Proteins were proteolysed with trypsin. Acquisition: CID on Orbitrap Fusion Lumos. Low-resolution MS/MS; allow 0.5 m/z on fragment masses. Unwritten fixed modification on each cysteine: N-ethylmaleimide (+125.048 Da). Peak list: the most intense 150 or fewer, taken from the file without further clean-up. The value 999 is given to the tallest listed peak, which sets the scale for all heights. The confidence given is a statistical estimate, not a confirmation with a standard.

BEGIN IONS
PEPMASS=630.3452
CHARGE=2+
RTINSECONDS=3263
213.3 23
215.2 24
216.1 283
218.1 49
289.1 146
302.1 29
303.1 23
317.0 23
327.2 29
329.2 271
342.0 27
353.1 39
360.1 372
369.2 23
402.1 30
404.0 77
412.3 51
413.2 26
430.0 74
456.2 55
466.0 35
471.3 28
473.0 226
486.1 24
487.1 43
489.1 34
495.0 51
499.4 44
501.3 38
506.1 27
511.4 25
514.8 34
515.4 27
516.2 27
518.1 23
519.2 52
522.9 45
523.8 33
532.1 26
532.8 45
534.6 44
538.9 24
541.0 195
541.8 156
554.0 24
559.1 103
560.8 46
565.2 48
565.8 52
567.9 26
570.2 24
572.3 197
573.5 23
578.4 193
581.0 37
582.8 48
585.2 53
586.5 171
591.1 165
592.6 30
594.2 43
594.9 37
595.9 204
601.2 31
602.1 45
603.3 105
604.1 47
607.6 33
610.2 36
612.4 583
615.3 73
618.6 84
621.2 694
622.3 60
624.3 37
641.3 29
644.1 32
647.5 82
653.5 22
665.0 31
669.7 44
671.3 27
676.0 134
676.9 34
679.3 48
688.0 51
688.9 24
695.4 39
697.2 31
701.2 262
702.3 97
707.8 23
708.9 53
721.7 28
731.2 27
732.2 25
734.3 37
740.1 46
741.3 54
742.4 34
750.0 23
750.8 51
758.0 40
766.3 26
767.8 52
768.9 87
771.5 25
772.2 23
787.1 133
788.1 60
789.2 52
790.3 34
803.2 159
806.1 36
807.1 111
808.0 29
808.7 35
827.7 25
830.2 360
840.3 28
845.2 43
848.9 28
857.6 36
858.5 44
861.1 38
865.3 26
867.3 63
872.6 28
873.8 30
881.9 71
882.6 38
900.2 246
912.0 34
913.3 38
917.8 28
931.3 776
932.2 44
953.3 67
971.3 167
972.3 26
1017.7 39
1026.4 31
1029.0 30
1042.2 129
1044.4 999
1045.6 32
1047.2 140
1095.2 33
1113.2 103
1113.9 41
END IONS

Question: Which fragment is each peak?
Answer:
218.1 → y2 +AK
289.1 → y3 +A
360.1 → y4 +A
473.0 → y5 +L
572.3 → y6 +V
701.2 → y7 +E
830.2 → y8 +E
931.3 → y9 +T
1044.4 → y10 +L
216.1 → b2 +SQ
329.2 → b3 +L
430.0 → b4 +T
559.1 → b5 +E
787.1 → b7 +EV
900.2 → b8 +L
971.3 → b9 +A
1042.2 → b10 +A
1113.2 → b11 +A
541.0 → b5-H2O
953.3 → b9-H2O
402.1 → a4
621.2 → prec-H2O^2+
702.3 → y7 13C
788.1 → b7 13C
932.2 → y9 13C
972.3 → b9 13C
1045.6 → y10 13C

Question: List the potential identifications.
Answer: SQLTEEVLAAAK
Estimated probability: 99%

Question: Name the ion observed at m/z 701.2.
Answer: m/z: 701.2 | Ion: y7 | Description: the last 7 residues (EVLAAAK), charge 1+

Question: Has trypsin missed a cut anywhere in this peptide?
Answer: Zero.